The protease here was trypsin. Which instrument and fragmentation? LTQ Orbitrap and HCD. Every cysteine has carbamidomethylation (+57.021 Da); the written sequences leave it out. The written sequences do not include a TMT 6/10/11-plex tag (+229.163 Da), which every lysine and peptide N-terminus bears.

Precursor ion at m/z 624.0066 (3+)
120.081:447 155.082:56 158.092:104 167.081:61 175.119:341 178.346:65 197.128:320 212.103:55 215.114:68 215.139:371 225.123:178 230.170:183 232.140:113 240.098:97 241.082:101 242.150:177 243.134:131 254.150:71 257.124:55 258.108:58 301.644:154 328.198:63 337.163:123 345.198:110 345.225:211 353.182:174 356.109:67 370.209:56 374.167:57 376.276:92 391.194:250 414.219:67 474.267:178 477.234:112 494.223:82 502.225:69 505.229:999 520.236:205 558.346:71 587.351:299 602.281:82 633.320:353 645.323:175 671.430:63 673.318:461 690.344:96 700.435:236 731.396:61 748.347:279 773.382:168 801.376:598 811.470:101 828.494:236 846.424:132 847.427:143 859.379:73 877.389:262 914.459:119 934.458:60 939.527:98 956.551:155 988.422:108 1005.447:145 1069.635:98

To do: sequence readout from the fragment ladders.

Neutral precursor mass: 1868.998 Da, from m/z 624.0066 at charge 3+.

y series read C-terminus first; origin at water plus a proton (19.018):
y1 175.119: +156.101 = R
y2 232.140: +57.021 = G
y3 345.225: +113.085 = L/I
y4 474.267: +129.042 = E
y5 587.351: +113.084 = L/I
y6 700.435: +113.084 = L/I
y7 828.494: +128.059 = Q
y8 956.551: +128.057 = Q
y9 1069.635: +113.084 = L/I
Going from the last y ion to the whole peptide (MH+): 800.37 = unidentified residues

b ladder as read from the N-terminus, with a proton (1.007) as the base:
b1 345.198: +344.191 = D with the terminal +229.16
b2 505.229: +160.031 = C(+57.02)
b3 602.281: +97.052 = P
b4 673.318: +71.037 = A
b5 801.376: +128.058 = Q
b6 914.459: +113.083 = L/I

This spectrum was matched to DCPAQLQQLLELGR, which has a computed mass of 1868.998 Da. Note that the steps do not separate L from I.

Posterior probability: 99%
Annotated peaks: 158.092 [y1-17], 175.119 [y1], 215.114 [y2-17], 215.139 [internal LE-28], 225.123 [internal LE-18], 230.170 [whole tag], 232.140 [y2], 242.150 [internal QL], 243.134 [internal LE], 257.124 [internal QQ], 328.198 [y3-17], 345.198 [b1], 345.225 [y3], 370.209 [internal QLQ], 474.267 [y4], 477.234 [a2], 505.229 [b2], 587.351 [y5], 602.281 [b3], 645.323 [a4], 673.318 [b4], 700.435 [y6], 773.382 [a5], 801.376 [b5], 811.470 [y7-17], 828.494 [y7], 914.459 [b6], 939.527 [y8-17], 956.551 [y8], 1069.635 [y9]